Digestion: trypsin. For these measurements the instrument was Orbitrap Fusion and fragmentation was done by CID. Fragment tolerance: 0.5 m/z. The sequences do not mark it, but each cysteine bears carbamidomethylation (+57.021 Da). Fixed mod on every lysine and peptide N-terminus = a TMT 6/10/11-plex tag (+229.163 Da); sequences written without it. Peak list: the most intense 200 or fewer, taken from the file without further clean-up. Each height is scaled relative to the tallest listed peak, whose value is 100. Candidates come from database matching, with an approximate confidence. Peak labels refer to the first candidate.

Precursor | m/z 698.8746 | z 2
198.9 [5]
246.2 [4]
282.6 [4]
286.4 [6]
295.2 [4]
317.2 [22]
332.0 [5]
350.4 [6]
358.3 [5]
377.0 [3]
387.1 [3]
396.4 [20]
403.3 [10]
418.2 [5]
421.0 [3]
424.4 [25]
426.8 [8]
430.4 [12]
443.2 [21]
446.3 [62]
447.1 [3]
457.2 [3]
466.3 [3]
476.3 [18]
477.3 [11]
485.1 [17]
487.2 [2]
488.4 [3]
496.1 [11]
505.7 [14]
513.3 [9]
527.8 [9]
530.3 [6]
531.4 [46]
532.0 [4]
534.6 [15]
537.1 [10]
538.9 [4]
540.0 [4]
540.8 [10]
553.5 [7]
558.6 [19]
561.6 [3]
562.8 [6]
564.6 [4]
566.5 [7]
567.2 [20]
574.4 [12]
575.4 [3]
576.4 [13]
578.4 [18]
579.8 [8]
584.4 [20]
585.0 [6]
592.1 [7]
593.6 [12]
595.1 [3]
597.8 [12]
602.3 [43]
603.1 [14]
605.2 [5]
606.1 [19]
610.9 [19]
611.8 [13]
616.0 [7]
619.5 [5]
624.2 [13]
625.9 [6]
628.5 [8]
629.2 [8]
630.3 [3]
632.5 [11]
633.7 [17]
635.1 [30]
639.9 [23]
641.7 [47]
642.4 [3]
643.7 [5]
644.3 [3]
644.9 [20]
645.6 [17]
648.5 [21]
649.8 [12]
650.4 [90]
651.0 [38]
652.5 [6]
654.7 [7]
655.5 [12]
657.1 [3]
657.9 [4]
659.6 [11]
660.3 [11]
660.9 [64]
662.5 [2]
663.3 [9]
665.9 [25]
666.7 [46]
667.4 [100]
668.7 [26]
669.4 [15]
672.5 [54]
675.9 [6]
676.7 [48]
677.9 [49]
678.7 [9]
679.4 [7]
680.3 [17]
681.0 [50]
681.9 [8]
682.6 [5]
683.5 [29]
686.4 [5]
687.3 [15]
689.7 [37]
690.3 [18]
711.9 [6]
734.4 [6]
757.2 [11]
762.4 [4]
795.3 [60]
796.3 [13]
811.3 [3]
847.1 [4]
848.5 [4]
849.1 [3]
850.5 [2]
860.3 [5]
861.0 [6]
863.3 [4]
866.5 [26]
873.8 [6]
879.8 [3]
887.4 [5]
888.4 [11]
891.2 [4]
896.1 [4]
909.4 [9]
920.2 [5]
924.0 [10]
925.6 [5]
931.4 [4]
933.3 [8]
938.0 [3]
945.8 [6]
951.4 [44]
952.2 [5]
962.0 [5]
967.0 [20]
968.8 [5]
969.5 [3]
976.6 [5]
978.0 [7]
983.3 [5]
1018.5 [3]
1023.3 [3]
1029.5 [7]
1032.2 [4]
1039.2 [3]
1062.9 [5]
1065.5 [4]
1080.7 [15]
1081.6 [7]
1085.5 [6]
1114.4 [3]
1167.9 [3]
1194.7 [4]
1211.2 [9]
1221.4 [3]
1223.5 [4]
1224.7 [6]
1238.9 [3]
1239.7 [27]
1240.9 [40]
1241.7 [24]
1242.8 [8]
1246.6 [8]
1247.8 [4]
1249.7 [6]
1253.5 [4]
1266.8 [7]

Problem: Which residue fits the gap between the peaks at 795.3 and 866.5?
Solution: The interval measures 71.2 and matches alanine (A), residue mass 71.0.

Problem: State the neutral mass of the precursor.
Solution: First m/z − 1.00728, then × 2: 1395.735 Da.

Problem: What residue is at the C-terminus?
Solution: It is arginine (R).

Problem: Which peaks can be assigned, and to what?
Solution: 446.3 = y4, 795.3 = y7, 531.4 = b3, 951.4 = b7, 602.3 = b4, 689.7 = prec-H2O++, 866.5 = y8, 317.2 = y3 or b1, 584.4 = b4-H2O, 680.3 = y6-H2O, 1080.7 = y10 or b8, 796.3 = y7 isotope, 430.4 = b2, 574.4 = a4, 540.8 = y10++ or b8++, 513.3 = b3-H2O, 848.5 = y8-H2O, 246.2 = y2, 447.1 = y4 isotope

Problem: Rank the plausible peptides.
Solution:
1) SLTAPHDEAAR (confidence 0.99)

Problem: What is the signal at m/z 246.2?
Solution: m/z 246.2 is y2: the last 2 residues (AR), charge 1+.

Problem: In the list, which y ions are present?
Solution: y2, y4, y7 and y8.

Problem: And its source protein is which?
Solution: Nucleoside hydrolase (PAPYR_8496, A0ABQ8UEM3), residues 158 to 168.